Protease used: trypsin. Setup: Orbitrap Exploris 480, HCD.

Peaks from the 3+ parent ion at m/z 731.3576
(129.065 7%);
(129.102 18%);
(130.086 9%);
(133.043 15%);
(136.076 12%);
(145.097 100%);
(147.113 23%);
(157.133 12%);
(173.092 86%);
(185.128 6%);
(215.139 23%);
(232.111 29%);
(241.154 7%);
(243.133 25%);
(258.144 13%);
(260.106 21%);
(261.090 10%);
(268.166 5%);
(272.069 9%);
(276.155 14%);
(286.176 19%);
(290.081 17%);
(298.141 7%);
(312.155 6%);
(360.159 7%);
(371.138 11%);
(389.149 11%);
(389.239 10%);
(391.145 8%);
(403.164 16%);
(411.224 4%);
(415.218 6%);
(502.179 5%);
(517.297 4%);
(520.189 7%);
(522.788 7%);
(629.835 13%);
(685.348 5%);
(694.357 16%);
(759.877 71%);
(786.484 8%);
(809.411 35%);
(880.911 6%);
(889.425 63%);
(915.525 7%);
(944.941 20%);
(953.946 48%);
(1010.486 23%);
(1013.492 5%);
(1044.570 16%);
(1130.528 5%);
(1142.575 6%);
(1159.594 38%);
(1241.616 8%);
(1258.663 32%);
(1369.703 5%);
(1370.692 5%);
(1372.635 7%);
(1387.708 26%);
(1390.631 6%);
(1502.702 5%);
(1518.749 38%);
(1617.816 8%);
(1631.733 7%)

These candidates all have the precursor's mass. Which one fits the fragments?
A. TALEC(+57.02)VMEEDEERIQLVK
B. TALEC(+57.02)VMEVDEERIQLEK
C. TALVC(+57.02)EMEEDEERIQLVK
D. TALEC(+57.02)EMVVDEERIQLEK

Candidate B: TALEC(+57.02)VMEVDEERIQLEK.

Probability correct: 99%
Fragment assignments: 147.113 = y1, 276.155 = y2, 389.239 = y3, 517.297 = y4, 786.484 = y6, 915.525 = y7, 1044.570 = y8, 522.788 = y8^2, 1159.594 = y9, 1258.663 = y10, 629.835 = y10^2, 1387.708 = y11, 694.357 = y11^2, 1518.749 = y12, 759.877 = y12^2, 1617.816 = y13, 809.411 = y13^2, 889.425 = y14^2, 953.946 = y15^2, 1010.486 = y16^2, 173.092 = b2, 286.176 = b3, 415.218 = b4, 129.102 = y1-18, 130.086 = y1-17, 258.144 = y2-18, 1142.575 = y9-17, 1369.703 = y11-18, 685.348 = y11-18^2, 880.911 = y14-17^2, 944.941 = y15-18^2, 268.166 = b3-18, 145.097 = a2, 157.133 = int AL-28, 185.128 = int AL, 215.139 = int LE-28, 232.111 = int C(+57.02)V-28, 243.133 = int LE, 260.106 = int C(+57.02)V, 261.090 = int ME, 272.069 = int EC(+57.02)-18, 290.081 = int EC(+57.02), 360.159 = int VME, 371.138 = int EC(+57.02)V-18, 389.149 = int EC(+57.02)V, 391.145 = int C(+57.02)VM, 403.164 = int LEC(+57.02), 520.189 = int EC(+57.02)VM, 133.043 = immonium C(cam)